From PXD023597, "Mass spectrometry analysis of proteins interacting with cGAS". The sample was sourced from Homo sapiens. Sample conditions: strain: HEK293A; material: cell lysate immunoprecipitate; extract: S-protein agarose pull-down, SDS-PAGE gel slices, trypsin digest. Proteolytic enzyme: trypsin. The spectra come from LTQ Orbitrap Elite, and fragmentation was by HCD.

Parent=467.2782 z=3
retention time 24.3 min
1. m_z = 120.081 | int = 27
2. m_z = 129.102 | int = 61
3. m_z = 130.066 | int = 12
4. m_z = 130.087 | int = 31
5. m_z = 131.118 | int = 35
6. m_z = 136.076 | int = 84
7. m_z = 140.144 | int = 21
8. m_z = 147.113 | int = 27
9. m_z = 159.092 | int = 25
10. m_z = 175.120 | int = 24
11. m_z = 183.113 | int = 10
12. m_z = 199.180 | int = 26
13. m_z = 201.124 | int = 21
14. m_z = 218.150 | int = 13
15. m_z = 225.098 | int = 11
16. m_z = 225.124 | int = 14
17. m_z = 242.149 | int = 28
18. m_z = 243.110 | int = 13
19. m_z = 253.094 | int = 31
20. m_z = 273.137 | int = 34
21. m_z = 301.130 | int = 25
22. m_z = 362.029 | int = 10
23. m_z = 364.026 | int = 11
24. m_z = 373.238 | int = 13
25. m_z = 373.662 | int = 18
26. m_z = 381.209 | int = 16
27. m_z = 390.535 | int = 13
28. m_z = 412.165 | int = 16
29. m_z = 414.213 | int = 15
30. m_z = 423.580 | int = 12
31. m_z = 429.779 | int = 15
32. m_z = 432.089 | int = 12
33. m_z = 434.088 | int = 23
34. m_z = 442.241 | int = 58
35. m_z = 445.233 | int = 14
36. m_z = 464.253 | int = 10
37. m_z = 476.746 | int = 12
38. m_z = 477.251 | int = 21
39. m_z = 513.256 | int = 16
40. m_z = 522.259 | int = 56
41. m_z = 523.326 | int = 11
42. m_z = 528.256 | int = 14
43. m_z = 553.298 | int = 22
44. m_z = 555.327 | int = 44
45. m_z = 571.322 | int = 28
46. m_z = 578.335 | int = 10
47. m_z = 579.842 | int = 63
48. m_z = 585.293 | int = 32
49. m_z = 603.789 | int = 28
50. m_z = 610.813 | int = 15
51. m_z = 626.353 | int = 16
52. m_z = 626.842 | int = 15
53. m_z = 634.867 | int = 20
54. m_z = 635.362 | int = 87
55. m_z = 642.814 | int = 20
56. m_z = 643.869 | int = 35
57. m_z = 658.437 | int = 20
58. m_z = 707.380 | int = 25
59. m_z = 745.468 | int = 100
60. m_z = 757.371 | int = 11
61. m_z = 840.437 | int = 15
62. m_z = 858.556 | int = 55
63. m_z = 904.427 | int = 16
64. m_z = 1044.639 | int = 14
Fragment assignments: 147.113 [y1]; 658.437 [y5]; 745.468 [y6]; 373.238 [y6++]; 858.556 [y7]; 429.779 [y7++]; 1044.639 [y8]; 579.842 [y9++]; 643.869 [y10++]; 242.149 [b2]; 129.102 [y1-H2O]; 130.087 [y1-NH3]; 571.322 [y9-NH3++]; 634.867 [y10-H2O++]; 635.362 [y10-NH3++]; 225.124 [b2-NH3]; 414.213 [internal-NWL]; 159.092 [W immonium]
Peptide matches:
1. IQNWLSAK[Carbamidomethyl]VRK [0.70]